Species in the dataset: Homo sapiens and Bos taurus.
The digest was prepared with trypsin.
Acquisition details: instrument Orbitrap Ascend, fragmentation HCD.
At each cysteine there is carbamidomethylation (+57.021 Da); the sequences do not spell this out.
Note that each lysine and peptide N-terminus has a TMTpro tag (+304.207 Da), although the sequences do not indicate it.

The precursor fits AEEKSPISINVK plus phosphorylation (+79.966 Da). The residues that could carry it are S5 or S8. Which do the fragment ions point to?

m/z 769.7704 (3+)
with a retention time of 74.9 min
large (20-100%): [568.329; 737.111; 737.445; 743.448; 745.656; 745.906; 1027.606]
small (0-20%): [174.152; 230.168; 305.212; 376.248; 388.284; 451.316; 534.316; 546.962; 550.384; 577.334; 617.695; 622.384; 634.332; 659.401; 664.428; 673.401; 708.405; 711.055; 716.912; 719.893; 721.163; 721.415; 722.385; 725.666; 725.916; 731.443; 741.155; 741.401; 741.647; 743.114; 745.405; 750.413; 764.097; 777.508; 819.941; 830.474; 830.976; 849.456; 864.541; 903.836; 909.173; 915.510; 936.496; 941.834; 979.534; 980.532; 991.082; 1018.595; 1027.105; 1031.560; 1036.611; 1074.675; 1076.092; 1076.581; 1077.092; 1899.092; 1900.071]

It is S5, and not S8, that fits b7^2+ at 722.385, y5 at 864.541 and y7 at 1074.675. AEEKS(ph)PISINVK, with S5 as the site.

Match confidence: secure, 99%
Fragment ions:
  305.21 whole tag
  376.25 b1
  451.32 y1
  550.38 y2
  568.33 b5-H3PO4^2+
  634.33 b3
  664.43 y3
  673.40 b7-H3PO4^2+
  716.91 b8-H3PO4^2+
  722.39 b7^2+
  737.11 parent-H3PO4^3+
  737.45 parent-H3PO4^3+ 13C
  764.10 parent-NH3^3+
  777.51 y4
  830.47 b10-H3PO4^2+
  830.98 b10-H3PO4^2+ 13C
  864.54 y5
  1074.68 y7